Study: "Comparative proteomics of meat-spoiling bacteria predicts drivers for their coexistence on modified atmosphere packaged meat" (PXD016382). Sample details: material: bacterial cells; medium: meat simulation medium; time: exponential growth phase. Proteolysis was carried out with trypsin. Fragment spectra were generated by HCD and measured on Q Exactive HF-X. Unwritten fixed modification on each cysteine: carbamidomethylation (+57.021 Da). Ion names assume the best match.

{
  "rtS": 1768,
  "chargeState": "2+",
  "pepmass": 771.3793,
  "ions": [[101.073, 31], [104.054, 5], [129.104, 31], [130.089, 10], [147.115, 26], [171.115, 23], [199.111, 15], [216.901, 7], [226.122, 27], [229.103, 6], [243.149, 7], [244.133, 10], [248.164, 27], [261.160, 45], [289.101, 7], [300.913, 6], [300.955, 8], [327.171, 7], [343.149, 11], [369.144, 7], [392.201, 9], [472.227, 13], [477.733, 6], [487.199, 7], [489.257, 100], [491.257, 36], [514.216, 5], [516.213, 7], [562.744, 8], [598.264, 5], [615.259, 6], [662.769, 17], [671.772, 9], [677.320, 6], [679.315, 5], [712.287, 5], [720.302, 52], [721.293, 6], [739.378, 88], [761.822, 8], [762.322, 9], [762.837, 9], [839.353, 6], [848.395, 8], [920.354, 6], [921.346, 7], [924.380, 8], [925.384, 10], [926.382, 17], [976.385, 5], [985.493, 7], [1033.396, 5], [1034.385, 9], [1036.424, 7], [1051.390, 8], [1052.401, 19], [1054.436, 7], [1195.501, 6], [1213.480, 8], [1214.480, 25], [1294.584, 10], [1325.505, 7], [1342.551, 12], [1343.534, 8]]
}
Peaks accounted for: y1 = 147.115, y2 = 248.164, b7 = 848.395, b9(2+) = 562.744, b10 = 1195.501, b10(2+) = 598.264, b11 = 1294.584, y1-H2O = 129.104, y1-NH3 = 130.089, y6-NH3 = 677.320, parent-CH4SO(2+) = 739.378, immonium M = 104.054
Match: RYLNEGDM[Oxidation]EAVTK, probability 90%
Calculated mass: 1540.7192 Da | Precursor error: +16.1 ppm | Intensity explained: 25% | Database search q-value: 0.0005 | Precursor neutral mass: 1540.744 Da
Likely co-fragmented peptide: TPQCQSCGMPMNK, 2+, precursor 769.83. Ions: b2 = 199.111, y2 = 261.160, b3 = 327.171, y3 = 392.201, b4 = 487.199, y4 = 489.257, b5 = 615.259, y8 = 924.380